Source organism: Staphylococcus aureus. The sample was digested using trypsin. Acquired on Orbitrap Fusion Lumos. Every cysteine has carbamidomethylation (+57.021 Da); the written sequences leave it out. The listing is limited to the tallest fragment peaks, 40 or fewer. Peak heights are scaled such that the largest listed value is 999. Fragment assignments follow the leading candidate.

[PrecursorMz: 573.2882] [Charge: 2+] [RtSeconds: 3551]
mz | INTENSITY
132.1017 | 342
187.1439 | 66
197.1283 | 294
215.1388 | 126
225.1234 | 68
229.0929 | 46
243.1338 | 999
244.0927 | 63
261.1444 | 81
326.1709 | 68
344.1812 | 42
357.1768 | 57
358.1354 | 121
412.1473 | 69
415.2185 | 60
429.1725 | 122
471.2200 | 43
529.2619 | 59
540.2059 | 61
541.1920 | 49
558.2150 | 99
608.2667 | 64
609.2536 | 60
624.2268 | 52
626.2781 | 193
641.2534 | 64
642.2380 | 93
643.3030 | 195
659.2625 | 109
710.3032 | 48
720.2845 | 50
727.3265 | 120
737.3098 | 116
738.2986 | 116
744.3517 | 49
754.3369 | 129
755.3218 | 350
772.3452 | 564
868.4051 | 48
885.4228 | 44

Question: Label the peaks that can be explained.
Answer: y1 at 132.10, y2 at 261.14, b2 at 215.14, b3 at 344.18, b4 at 415.22, b5 at 529.26, b6 at 643.30, b7 at 772.35, b8 at 885.42, y2-H2O at 243.13, b2-H2O at 197.13, b3-H2O at 326.17, b6-NH3 at 626.28, b7-H2O at 754.34, b7-NH3 at 755.32, b8-NH3 at 868.41, a2 at 187.14, a7 at 744.35, int NN at 229.09, int NE at 244.09, int NEI at 357.18, int NNE at 358.14, int EANN at 429.17, int NNEI at 471.22

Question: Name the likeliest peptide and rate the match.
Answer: ITEANNEIEL - confident

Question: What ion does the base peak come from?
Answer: The peak at m/z 243.1338 is the ion y2-H2O, which here means the last 2 residues (EL), charge 1+ after loss of water.

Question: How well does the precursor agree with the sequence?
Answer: Referenced to the computed m/z of 573.2879, the error is +0.6 ppm.